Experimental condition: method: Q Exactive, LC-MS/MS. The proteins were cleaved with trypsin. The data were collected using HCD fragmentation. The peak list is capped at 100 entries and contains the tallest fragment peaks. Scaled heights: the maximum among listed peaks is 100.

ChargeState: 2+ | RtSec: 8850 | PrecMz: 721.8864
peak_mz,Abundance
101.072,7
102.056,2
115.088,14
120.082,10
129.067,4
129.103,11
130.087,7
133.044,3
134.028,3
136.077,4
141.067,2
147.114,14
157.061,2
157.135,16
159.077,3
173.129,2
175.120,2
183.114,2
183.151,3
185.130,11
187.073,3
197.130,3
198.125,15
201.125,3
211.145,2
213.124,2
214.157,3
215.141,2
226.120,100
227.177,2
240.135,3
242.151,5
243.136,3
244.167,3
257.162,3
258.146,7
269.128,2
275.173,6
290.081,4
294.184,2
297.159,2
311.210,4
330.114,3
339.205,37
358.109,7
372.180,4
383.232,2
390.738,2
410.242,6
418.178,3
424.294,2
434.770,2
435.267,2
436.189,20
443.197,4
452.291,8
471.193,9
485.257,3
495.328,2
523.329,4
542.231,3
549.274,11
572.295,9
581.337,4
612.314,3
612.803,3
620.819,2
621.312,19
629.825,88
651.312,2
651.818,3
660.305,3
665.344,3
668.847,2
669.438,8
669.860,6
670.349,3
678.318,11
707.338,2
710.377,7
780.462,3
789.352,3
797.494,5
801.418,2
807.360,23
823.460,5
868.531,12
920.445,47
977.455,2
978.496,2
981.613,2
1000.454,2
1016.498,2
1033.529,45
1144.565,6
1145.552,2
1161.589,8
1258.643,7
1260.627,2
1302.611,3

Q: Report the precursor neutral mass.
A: Take the m/z, subtract 1.00728, multiply what remains by 2, and you get 1441.758 Da.

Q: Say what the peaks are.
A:
imm Q	101.07
imm E	102.06
y1-H2O	129.10
y1-NH3	130.09
imm C(cam)	133.04
y1	147.11
a2	157.14
b2	185.13
int PQ-CO	198.13
int QI-CO	214.16
int LE-CO	215.14
int PQ	226.12
int IL	227.18
int QI	242.15
int LE	243.14
y2-H2O	258.15
int C[+57.0215]Q[+0.9840]	290.08
int APQ	297.16
int PQI	339.21
int LEE	372.18
b4	410.24
y3-H2O	418.18
y3	436.19
int PQIL	452.29
a5	495.33
b5	523.33
y4	549.27
y9-H2O++	572.30
int PQILE	581.34
y10-H2O++	620.82
y10-NH3++	621.31
y10++	629.83
y5-H2O	660.31
y11++	665.34
y5	678.32
int PQILEE	710.38
y6-H2O	789.35
y6	807.36
y7	920.45
y8-NH3	1016.50
y8	1033.53
y9-NH3	1144.57
y9	1161.59
y10	1258.64

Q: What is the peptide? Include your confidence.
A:
  LAPQILEEIC[+57.0215]Q[+0.9840]K, probability 0.99

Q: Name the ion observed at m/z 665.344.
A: m/z 665.344, ion y11++, the last 11 residues (APQILEEICQK), charge 2+.

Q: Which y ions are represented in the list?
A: y1, y3, y4, y5, y6, y7, y8, y9, y10 and y11.

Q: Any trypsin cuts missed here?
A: None present.

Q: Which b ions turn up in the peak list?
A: b2, b4 and b5.